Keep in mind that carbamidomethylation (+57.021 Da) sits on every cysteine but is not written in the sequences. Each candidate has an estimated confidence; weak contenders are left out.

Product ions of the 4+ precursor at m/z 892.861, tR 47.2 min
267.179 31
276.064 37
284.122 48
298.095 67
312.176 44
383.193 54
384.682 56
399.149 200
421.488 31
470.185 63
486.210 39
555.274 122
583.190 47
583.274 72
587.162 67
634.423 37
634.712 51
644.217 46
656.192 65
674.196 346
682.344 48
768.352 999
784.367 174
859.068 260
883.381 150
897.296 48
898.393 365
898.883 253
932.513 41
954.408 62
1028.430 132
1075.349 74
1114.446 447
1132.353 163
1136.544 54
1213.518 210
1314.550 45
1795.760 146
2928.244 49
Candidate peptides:
1. HCECSPGSCGPGLDCVPEGDALVCADPCQAHR - very likely
Modified residues: only the fixed ones
Chemical formula: C140H218N46O52S6
Intensity explained: 73%
Precursor neutral mass: 3567.415 Da
Ions assigned:
267.179 31 unassigned
276.064 37 int DC
284.122 48 int PEG
298.095 67 b2
312.176 44 y2
383.193 54 int PGLD
384.682 56 y6(2+)
399.149 200 a3
421.488 31 unassigned
470.185 63 int PEGDA
486.210 39 unassigned
555.274 122 unassigned
583.190 47 unassigned
583.274 72 int PEGDAL
587.162 67 b4
634.423 37 unassigned
634.712 51 b12-H2O(2+)
644.217 46 unassigned
656.192 65 b5-H2O
674.196 346 b5
682.344 48 unassigned
768.352 999 y6
784.367 174 unassigned
859.068 260 unassigned
883.381 150 y7
897.296 48 b8-H2O
898.393 365 y16(2+)
898.883 253 unassigned
932.513 41 unassigned
954.408 62 y8
1028.430 132 unassigned
1075.349 74 b9
1114.446 447 y9
1132.353 163 b10
1136.544 54 unassigned
1213.518 210 y10
1314.550 45 unassigned
1795.760 146 y16
2928.244 49 unassigned

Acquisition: The sample analysed here came from Homo sapiens. Sample details: material: urine; method: MStern blot, Q Exactive, 75 min gradient, DDA. The spectra were recorded with HCD fragmentation.